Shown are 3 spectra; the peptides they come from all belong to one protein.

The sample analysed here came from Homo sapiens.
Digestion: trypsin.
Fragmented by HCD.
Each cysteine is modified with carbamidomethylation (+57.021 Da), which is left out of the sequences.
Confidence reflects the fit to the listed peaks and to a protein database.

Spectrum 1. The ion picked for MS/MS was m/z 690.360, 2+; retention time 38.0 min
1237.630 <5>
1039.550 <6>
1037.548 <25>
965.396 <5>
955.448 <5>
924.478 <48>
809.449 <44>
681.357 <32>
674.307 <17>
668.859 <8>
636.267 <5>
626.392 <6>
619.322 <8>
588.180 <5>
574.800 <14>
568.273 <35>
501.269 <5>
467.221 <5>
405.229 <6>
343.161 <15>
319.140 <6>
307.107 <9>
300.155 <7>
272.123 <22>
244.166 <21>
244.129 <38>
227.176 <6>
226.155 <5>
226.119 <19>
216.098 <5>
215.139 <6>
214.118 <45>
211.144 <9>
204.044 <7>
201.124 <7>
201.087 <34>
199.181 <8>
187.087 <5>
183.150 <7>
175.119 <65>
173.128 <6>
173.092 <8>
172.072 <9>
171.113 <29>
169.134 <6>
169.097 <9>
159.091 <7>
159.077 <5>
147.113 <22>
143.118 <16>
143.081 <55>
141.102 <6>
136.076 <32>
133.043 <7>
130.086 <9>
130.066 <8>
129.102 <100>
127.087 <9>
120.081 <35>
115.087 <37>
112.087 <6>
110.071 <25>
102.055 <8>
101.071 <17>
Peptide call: [Carbamyl]-VAELDKITYER - 99%
Assignments: 102.055 = imm E, 112.087 = imm R-NH3, 115.087 = a_1, 136.076 = imm Y, 143.081 = b_1, 173.092 = internal-AE-CO, 175.119 = y_1, 201.087 = internal-AE, 214.118 = b_2, 215.139 = internal-IT, 244.129 = internal-DK, 343.161 = b_3, 405.229 = y_6++, 467.221 = y_3, 568.273 = y_4, 574.800 = y_9-H2O++, 619.322 = y_10++, 681.357 = y_5, 809.449 = y_6, 924.478 = y_7

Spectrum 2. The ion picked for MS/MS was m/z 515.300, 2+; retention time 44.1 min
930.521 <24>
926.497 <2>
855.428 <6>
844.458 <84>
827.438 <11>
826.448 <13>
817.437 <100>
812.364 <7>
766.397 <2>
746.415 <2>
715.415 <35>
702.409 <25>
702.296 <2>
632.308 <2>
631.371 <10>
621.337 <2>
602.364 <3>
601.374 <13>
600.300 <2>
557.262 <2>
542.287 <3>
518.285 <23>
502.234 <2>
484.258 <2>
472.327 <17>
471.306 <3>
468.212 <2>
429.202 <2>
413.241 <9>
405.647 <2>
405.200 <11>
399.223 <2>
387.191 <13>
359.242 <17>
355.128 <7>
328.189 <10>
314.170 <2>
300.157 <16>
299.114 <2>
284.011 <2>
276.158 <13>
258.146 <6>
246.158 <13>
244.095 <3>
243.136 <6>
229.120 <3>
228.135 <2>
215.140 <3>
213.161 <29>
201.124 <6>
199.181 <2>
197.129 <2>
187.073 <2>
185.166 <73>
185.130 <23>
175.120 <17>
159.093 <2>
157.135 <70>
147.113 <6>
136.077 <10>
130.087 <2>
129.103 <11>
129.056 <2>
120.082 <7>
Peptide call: VLDAIIQ[Deamidated]EK - 99%
Assignments: 129.103 = y_1-H2O, 130.087 = y_1-NH3, 147.113 = y_1, 157.135 = internal-AI-CO, 185.130 = internal-AI, 185.166 = a_2, 187.073 = internal-DA, 201.124 = internal-LD-CO, 213.161 = b_2, 215.140 = internal-IQ[Deamidated]-CO, 229.120 = internal-LD, 243.136 = internal-IQ[Deamidated], 258.146 = y_2-H2O, 276.158 = y_2, 300.157 = internal-LDA, 328.189 = b_3, 387.191 = y_3-H2O, 399.223 = b_4, 405.200 = y_3, 413.241 = internal-LDAI, 518.285 = y_4, 631.371 = y_5, 702.409 = y_6, 817.437 = y_7, 930.521 = y_8

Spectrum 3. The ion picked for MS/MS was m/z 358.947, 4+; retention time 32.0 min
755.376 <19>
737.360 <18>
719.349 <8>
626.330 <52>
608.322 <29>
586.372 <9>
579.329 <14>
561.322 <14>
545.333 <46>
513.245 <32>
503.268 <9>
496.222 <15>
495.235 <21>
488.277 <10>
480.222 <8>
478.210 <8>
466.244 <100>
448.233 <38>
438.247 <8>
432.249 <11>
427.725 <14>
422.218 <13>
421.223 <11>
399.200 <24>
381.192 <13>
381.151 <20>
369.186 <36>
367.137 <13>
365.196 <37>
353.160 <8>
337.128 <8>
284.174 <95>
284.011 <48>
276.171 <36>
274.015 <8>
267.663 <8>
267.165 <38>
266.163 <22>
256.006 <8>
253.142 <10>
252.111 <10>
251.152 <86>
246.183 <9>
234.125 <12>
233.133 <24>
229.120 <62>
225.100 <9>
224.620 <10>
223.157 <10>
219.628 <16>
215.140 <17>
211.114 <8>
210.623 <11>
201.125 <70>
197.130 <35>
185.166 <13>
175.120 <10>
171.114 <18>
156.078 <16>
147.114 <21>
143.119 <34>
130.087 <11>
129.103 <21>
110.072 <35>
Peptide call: LHNTIVEINN[Deamidated]HK - 95%
Assignments: 110.072 = imm H, 129.103 = y_1-H2O, 130.087 = y_1-NH3, 147.114 = y_1, 197.130 = internal-TI-H2O, 201.125 = internal-VE-CO, 215.140 = internal-TI, 223.157 = a_2, 224.620 = b_4-H2O++, 229.120 = internal-VE, 251.152 = b_2, 252.111 = internal-HN, 266.163 = y_2-H2O, 284.174 = y_2, 353.160 = internal-HNT, 365.196 = b_3, 367.137 = internal-NN[Deamidated]H, 369.186 = y_6-H2O++, 381.192 = y_3-H2O, 399.200 = y_3, 427.725 = y_7++, 438.247 = a_4, 448.233 = b_4-H2O, 466.244 = b_4, 480.222 = internal-INN[Deamidated]H, 495.235 = y_4-H2O, 496.222 = y_4-NH3, 513.245 = y_4, 561.322 = b_5-H2O, 579.329 = b_5, 626.330 = y_5, 737.360 = y_6-H2O, 755.376 = y_6

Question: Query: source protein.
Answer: Structural maintenance of chromosomes protein 4 (SMC4, Q9NTJ3).

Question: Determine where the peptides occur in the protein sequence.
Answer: VLDAIIQEK (599-607), LHNTIVEINNHK (887-898), VAELDKITYER (1107-1117).

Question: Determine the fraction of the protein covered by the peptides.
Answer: 2% of the sequence (32 out of 1288 residues).